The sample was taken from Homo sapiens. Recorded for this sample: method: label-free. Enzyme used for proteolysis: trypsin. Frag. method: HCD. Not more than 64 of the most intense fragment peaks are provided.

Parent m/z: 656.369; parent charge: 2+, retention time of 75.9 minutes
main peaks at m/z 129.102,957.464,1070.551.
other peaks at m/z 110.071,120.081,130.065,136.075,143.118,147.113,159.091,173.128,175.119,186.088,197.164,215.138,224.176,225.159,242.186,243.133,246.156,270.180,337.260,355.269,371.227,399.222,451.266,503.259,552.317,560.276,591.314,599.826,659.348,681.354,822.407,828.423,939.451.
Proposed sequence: IKLEFETYLR
Conf.: 99%
Other candidates: n/a
Chemical formula: C62H98N14O17
Matched intensity: 54%
Backbone bonds with an ion: 8 of 9
Protein: DNA repair protein complementing XP-C cells (XPC, Q01831)
Neutral mass: 1310.723 Da
Peak identities: 175.119 y1; 451.266 y3; 552.317 y4; 681.354 y5; 828.423 y6; 957.464 y7; 1070.551 y8; 599.826 y9^2+; 242.186 b2; 355.269 b3; 939.451 y7-18; 591.314 y9-17^2+; 224.176 b2-18; 225.159 b2-17; 337.260 b3-18; 215.138 int. LE-28; 243.133 int. LE; 371.227 int. KLE; 120.081 immonium F; 136.075 immonium Y